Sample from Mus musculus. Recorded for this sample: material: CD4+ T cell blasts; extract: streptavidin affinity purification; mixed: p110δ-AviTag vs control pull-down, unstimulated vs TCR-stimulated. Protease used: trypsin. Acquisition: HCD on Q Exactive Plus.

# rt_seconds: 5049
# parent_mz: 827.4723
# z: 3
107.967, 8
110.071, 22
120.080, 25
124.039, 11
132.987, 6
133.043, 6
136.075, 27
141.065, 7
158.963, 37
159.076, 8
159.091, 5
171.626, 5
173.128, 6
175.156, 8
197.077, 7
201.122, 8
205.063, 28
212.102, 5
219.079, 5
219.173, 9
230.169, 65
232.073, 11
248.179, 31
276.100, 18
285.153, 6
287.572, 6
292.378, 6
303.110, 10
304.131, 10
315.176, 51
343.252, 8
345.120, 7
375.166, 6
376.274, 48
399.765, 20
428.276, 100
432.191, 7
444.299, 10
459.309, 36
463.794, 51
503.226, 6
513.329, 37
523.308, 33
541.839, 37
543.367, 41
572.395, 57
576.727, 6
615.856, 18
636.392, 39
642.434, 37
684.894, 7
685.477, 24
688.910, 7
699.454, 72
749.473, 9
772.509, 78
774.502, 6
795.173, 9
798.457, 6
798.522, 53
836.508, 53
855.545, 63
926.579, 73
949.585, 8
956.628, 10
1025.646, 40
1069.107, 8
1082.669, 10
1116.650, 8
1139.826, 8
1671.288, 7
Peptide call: [+229.1629]-ITVVGVGAVGM[+15.9949]AC[+57.0215]AISILM[+15.9949]K[+229.1629]
Assignment confidence: 99%
Chemical formula: C103[13C]8H196N24[15N]2O30S3
Matched intensity: 58%
Cleavages seen: 16 of 19
Source protein: L-lactate dehydrogenase A chain (Ldha, P06151)
Location: 23-42
Species: Mus musculus
Observed mass: 2479.395 Da
Peak annotations: 376.274 = y1 +K[+229.1629] | 523.308 = y2 +M[+15.9949] | 636.392 = y3 +L | 749.473 = y4 +I | 836.508 = y5 +S | 949.585 = y6 +I | 343.252 = b1 +[+229.1629]-I | 444.299 = b2 +T | 543.367 = b3 +V | 642.434 = b4 +V | 699.454 = b5 +G | 798.522 = b6 +V | 855.545 = b7 +G | 926.579 = b8 +A | 1025.646 = b9 +V | 1082.669 = b10 +G | 459.309 = y2-CH4SO | 572.395 = y3-CH4SO | 685.477 = y4-CH4SO | 772.509 = y5-CH4SO | 956.628 = y7-CH4SO | 1116.650 = y8-CH4SO | 276.100 = internal GM[+15.9949]A | 285.153 = internal GVGA | 303.110 = internal AC[+57.0215]A | 304.131 = internal VGM[+15.9949] | 375.166 = internal AVGM[+15.9949] | 432.191 = internal C[+57.0215]AIS | 133.043 = Imm-C(cam) | 230.169 = whole tag